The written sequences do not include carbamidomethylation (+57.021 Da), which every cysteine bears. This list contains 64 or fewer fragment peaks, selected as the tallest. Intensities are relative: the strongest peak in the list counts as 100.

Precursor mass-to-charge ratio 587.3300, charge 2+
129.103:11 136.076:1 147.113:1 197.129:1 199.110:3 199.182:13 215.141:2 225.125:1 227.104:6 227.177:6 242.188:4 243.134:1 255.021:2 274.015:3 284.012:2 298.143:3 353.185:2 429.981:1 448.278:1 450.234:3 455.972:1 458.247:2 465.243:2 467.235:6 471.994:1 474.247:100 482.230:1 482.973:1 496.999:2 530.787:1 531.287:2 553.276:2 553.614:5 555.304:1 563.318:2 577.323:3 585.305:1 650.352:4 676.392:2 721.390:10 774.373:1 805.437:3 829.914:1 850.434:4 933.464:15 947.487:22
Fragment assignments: y9 2+ = 474.247; y9 = 947.487; a2 = 199.182; y7 = 721.390; internal PE = 227.104; b2 = 227.177; y6 = 650.352; y8 = 850.434; internal PEA = 298.143; internal PE-CO = 199.110; y4 = 450.234; y9-H2O 2+ = 465.243; y5 = 563.318; y10 2+ = 530.787
Plausible peptides:
1. LIPEASISTSR (99%)
Molecular formula: C50H88N14O18; Calculated monoisotopic mass: 1172.6401 Da; Mass error: +4.6 ppm; Explained intensity: 68%; Cleavages seen: 7 of 10; Precursor neutral mass: 1172.645 Da; Order taken from the database: S8-R11

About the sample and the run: The specimen is from Homo sapiens. Proteolytic enzyme: trypsin. Spectra were acquired by HCD fragmentation.